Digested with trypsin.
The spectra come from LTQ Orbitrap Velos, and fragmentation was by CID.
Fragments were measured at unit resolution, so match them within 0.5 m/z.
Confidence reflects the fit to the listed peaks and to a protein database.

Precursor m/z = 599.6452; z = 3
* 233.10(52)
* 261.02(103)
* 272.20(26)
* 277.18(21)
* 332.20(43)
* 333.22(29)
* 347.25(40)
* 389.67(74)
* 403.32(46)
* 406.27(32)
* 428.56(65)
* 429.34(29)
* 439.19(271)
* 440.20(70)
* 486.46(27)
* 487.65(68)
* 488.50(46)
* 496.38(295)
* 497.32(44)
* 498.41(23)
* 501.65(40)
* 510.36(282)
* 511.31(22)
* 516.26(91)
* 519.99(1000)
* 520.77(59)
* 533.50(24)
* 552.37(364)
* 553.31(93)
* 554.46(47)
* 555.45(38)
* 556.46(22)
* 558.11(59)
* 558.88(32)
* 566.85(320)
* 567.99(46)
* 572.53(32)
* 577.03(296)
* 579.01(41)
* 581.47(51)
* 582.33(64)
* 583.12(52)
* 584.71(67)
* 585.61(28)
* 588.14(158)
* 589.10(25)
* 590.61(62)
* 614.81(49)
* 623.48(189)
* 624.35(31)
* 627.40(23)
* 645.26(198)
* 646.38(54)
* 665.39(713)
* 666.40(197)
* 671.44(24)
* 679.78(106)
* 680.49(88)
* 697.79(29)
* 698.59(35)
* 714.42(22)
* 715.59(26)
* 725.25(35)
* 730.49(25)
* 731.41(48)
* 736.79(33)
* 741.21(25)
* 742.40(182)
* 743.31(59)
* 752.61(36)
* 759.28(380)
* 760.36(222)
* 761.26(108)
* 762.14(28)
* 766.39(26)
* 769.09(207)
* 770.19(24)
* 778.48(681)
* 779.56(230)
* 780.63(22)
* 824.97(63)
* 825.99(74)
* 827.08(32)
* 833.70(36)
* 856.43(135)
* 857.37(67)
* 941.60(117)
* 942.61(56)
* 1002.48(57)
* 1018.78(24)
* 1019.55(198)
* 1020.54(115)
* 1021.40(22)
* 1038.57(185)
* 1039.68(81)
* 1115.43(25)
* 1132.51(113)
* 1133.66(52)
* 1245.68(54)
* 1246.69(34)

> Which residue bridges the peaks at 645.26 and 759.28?
The distance between the peaks is 114.02, which fits the residue mass of asparagine (N), 114.04.

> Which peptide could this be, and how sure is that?
MEAALENPYILIYEK, 99%

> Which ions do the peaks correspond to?
y8++ (519.99) | y5 (665.39) | y6 (778.48) | b7 (759.28) | y4 (552.37) | b10++ (566.85) | y9++ (577.03) | b9++ (510.36) | y3 (439.19) | y6 iso1 (779.56) | b7 iso1 (760.36) | y13++ (769.09) | b6 (645.26) | b9 (1019.55) | y5 iso1 (666.40) | b11++ (623.48) | y8 (1038.57) | b8 (856.43) | y7 (941.60) | b9 iso1 (1020.54) | b10 (1132.51) | b12++ (679.78) | b2 (261.02) | y4 iso1 (553.31) | b5 (516.26) | y8 iso1 (1039.68) | y3 iso1 (440.20) | b8 iso1 (857.37) | y7 iso1 (942.61) | b11 (1245.68) | b6 iso1 (646.38) | b10 iso1 (1133.66) | a2 (233.10) | b4 (403.32) | b3 (332.20) | b11 iso1 (1246.69)

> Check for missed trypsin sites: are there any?
There are none.

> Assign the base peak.
It is y8++ at m/z 519.99: the last 8 residues (PYILIYEK), charge 2+.